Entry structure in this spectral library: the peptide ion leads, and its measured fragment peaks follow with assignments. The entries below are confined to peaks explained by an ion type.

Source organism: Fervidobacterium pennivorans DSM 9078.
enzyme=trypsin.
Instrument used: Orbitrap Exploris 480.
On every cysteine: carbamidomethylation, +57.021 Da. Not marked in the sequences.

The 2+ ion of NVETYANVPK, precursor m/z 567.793
m_z=129.102, height=1514, ann=y1-H2O
m_z=136.076, height=1601, ann=immonium Y
m_z=147.112, height=740, ann=y1
m_z=186.123, height=9999, ann=a2
m_z=214.118, height=2585, ann=b2
m_z=226.155, height=607, ann=y2-H2O
m_z=244.165, height=3606, ann=y2
m_z=343.161, height=626, ann=b3
m_z=343.235, height=468, ann=y3
m_z=349.150, height=702, ann=int YAN
m_z=450.200, height=585, ann=int TYAN
m_z=457.276, height=571, ann=y4
m_z=528.315, height=806, ann=y5
m_z=660.295, height=851, ann=b6-H2O
m_z=678.310, height=680, ann=b6
m_z=691.378, height=654, ann=y6
m_z=792.422, height=1273, ann=y7
m_z=903.459, height=606, ann=y8-H2O
m_z=921.465, height=2536, ann=y8
Estimated probability: 0.99